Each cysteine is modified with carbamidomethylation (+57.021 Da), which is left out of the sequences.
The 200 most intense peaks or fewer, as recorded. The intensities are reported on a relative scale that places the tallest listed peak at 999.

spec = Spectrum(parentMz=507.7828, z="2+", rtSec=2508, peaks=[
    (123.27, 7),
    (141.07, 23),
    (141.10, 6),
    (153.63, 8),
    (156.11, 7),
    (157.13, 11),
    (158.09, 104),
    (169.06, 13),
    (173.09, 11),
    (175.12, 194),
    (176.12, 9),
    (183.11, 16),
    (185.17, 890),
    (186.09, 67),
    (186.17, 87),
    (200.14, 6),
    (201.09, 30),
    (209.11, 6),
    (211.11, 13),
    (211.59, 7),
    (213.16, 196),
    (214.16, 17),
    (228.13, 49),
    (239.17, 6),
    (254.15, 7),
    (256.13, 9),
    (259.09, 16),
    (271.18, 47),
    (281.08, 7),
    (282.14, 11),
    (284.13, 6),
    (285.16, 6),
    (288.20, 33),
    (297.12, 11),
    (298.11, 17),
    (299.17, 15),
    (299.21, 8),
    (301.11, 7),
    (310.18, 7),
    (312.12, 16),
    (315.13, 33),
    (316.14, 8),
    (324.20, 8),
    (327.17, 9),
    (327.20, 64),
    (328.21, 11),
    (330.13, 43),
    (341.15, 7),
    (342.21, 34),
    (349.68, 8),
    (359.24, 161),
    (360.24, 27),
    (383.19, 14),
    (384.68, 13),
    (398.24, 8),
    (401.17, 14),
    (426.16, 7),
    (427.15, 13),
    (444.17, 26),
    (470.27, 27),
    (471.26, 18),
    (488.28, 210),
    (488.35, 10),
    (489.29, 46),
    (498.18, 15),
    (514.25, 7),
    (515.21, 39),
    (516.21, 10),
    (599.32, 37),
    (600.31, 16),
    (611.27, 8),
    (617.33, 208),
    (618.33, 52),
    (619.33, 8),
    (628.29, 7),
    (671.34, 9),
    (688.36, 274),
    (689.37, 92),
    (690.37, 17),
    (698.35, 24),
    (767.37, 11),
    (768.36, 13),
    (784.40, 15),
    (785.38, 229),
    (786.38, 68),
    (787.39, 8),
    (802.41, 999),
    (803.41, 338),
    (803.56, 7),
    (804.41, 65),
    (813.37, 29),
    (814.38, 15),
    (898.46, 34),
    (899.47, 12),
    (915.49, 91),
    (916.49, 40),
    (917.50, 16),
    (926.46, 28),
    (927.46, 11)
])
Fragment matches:
  175.12 y1
  288.20 y2
  359.24 y3
  488.28 y4
  617.33 y5
  688.36 y6
  802.41 y7
  915.49 y8
  213.16 b2
  327.20 b3
  398.24 b4
  158.09 y1-NH3
  271.18 y2-NH3
  342.21 y3-NH3
  470.27 y4-H2O
  471.26 y4-NH3
  599.32 y5-H2O
  671.34 y6-NH3
  784.40 y7-H2O
  785.38 y7-NH3
  898.46 y8-NH3
  310.18 b3-NH3
  185.17 a2
  299.21 a3
  173.09 int(AE-CO)
  186.09 int(NA)
  200.14 int(IN-CO)
  201.09 int(AE)
  228.13 int(IN)
  259.09 int(EE)
  297.12 int(NAE-H2O)
  299.17 int(INA)
  312.12 int(AEE-H2O)
  315.13 int(NAE)
  330.13 int(AEE)
  401.17 int(AEEA)
  444.17 int(NAEE)
  176.12 y1 13C
  186.17 a2 13C
  214.16 b2 13C
  316.14 int(NAE) 13C
  328.21 b3 13C
  360.24 y3 13C
  489.29 y4 13C
  618.33 y5 13C
  619.33 y5 13C2
  689.37 y6 13C
  690.37 y6 13C2
  786.38 y7-NH3 13C
  787.39 y7-NH3 13C2
  803.41 y7 13C
  804.41 y7 13C2
  899.47 y8-NH3 13C
  916.49 y8 13C
  917.50 y8 13C2
Peptide call: VINAEEALR
Conf.: near certain, 99%
Modified residues: none
Molecular formula: C43H75N13O15
Calculated mass: 1013.5506 Da
Precursor mass error: +0.5 ppm
Bond coverage: 8 of 8

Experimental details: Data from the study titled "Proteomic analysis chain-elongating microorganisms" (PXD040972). Sample details: organism: Clostridium kluyveri-dominated enrichment culture; material: cell pellet; medium: mineral medium. Protein cleavage by trypsin. MS instrument: Q Exactive | fragmentation: HCD.